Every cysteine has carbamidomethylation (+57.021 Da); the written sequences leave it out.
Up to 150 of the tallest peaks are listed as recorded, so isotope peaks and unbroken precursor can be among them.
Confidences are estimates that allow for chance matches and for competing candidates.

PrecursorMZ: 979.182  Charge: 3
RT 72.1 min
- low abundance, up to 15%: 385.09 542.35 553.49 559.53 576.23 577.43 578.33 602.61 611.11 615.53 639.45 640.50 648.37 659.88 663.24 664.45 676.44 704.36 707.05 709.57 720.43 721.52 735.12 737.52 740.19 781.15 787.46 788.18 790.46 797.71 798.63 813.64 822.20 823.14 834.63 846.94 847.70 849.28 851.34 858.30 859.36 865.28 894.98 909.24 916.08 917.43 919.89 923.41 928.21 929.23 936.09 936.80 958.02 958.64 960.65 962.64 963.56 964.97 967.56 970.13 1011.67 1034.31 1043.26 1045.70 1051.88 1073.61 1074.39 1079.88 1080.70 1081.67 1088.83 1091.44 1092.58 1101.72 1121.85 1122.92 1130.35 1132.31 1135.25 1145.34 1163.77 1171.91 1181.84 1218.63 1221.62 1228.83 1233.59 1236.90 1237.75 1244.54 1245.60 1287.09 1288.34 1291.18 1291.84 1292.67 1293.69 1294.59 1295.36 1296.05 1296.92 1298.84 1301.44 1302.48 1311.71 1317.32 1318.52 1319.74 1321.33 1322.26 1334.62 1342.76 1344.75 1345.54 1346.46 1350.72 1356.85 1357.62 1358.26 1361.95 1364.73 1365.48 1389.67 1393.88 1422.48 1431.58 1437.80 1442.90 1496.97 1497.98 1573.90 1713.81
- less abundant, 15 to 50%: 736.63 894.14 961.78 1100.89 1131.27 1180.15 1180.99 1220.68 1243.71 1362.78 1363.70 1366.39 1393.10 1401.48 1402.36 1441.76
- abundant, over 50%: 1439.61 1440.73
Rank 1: K(+6.02)AEEIVNGMIEAAK(+6.02)PVYTQDCPLAAAK(+6.02) (confidence 0.99)
PTMs: a heavy SILAC label on K1, a heavy SILAC label on K14 and a heavy SILAC label on K27
Molecular formula: C109[13C]18H209N33O41S2
Monoisotopic mass: 2934.5329 Da
Protein: Alanine--tRNA ligase, cytoplasmic (Aars1, Q8BGQ7)
Location: 651-677
Order not fixed by the main ion series: A2-E4, G8-E11, T18-D20, P22-K27
Assignments:
- b6+, 676.44
- y13++, 720.43
- y14++ or y22+++, 787.46
- b7+, 790.46
- y20++ or b10-H2O+, 1073.61
- y10+, 1080.70
- y10+ M+1, 1081.67
- b20++, 1100.89
- y22++, 1180.15
- b21++, 1180.99
- b11+, 1220.68
- b11+ M+1, 1221.62
- y23++, 1236.90
- y11+, 1243.71
- y11+ M+1, 1244.54
- b12+, 1291.84
- y12+, 1342.76
- b25++ or y25-H2O++, 1356.85
- b13+, 1362.78
- b13+ M+1, 1363.70
- y26++, 1401.48
- y13+, 1439.61
- y13+ M+1, 1440.73
- b14+, 1496.97
- b14+ M+1, 1497.98
- y14+, 1573.90

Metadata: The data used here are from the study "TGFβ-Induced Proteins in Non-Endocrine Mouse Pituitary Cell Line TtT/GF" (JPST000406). Organism of origin: Mus musculus. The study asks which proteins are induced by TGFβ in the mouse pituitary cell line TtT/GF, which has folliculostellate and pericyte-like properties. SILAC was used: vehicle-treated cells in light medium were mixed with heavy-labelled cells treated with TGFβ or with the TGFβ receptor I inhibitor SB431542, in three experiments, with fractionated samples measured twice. Protease: trypsin. Data acquired on LTQ Orbitrap. Low-resolution MS/MS; allow 0.5 m/z on fragment masses.